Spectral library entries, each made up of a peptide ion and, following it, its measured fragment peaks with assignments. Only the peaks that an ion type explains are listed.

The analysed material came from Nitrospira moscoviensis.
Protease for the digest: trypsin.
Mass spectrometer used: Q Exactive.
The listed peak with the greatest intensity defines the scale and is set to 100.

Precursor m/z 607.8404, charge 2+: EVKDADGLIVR
858.467 = 100.0 <y_8>
743.431 = 58.6 <y_7>
672.396 = 26.9 <y_6>
598.824 = 22.1 <precursor-18^2>
557.376 = 68.9 <y_5>
493.781 = 36.2 <y_9^2>
454.226 = 16.9 <b_4-18>
229.116 = 17.6 <b_2>
201.123 = 52.2 <a_2>
175.119 = 37.1 <y_1>
86.097 = 53.7 <Imm-L/I>
84.081 = 99.7 <Imm-K-17>
Estimated confidence: 0.99

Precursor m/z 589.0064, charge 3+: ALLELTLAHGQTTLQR
1011.534 = 30.3 <y_9>
940.498 = 43.3 <y_8>
803.438 = 62.2 <y_7>
669.878 = 13.8 <y_12^2>
613.339 = 12.8 <y_11^2>
506.273 = 12.2 <y_9^2>
470.752 = 31.0 <y_8^2>
298.214 = 12.0 <b_3>
266.125 = 12.2 <int. AHG>
185.129 = 64.2 <b_2>
175.120 = 32.2 <y_1>
157.134 = 100.0 <a_2>
Estimated confidence: 0.99

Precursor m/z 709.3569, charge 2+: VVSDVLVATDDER
1219.570 = 44.1 <y_11>
1017.505 = 15.5 <y_9>
918.445 = 76.5 <y_8>
805.364 = 60.7 <y_7>
706.298 = 47.7 <y_6>
689.266 = 7.9 <y_6-17>
635.260 = 16.2 <y_5>
613.351 = 7.6 <b_6>
500.264 = 16.0 <b_5>
419.185 = 11.7 <y_3>
415.219 = 13.7 <int. SDVL>
401.201 = 36.5 <b_4>
383.190 = 13.7 <b_4-18>
373.207 = 12.3 <a_4>
304.160 = 70.1 <y_2>
302.134 = 42.0 <int. VSD>
199.144 = 44.4 <b_2>
187.106 = 12.1 <int. VS>
175.118 = 52.5 <y_1>
171.148 = 100.0 <a_2>
158.092 = 9.8 <y_1-17>
Estimated confidence: 0.99